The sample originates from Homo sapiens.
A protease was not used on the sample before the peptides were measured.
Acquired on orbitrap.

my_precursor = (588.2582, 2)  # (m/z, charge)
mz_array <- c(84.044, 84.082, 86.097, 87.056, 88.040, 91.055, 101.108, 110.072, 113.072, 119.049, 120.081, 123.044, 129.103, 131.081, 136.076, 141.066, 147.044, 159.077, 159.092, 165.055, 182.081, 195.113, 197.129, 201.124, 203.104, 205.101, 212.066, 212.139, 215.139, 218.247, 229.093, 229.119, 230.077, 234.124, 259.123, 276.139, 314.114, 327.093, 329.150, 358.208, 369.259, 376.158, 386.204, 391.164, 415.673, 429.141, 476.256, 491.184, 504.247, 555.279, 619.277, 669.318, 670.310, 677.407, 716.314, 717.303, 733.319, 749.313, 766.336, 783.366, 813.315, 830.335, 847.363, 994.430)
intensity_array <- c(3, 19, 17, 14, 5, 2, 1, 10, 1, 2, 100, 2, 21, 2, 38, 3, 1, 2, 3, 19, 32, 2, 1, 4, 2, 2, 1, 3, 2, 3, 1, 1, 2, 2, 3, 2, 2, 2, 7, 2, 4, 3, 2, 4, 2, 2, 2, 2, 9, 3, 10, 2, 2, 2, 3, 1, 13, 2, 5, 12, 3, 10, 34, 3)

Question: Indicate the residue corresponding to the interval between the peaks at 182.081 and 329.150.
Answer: Observed 147.069, residue mass 147.068, matched to phenylalanine (F).

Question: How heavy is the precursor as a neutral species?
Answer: 1174.502 Da = 2 × (m/z − 1.00728).

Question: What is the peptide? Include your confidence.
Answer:
1. KM[Oxidation]DLDNNFY, 99%

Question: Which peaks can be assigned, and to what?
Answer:
imm K-17 84.08
imm L/I 86.10
imm N 87.06
imm D 88.04
a1 101.11
imm F 120.08
imm Y 136.08
y1 182.08
int. DL-28 201.12
b2-64 212.14
int. NN 229.09
int. DL 229.12
int. DN 230.08
b2 276.14
y2 329.15
b3 391.16
b7-17^2 415.67
a4 476.26
int. M[Oxidation]DLD 491.18
b4 504.25
b5-64 555.28
b5 619.28
b6-64 669.32
b6 733.32
b7-64 783.37
b7-17 830.34
b7 847.36
b8 994.43

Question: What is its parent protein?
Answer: Zinc finger and BTB domain-containing protein 38 (ZBTB38, Q8NAP3), residues 661 to 669.

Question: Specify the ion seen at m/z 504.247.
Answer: m/z 504.247 corresponds to b4, i.e. the first 4 residues (KMDL), charge 1+.

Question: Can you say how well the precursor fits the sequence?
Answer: The mass error is +4.6 ppm, as the calculated m/z is 588.2555.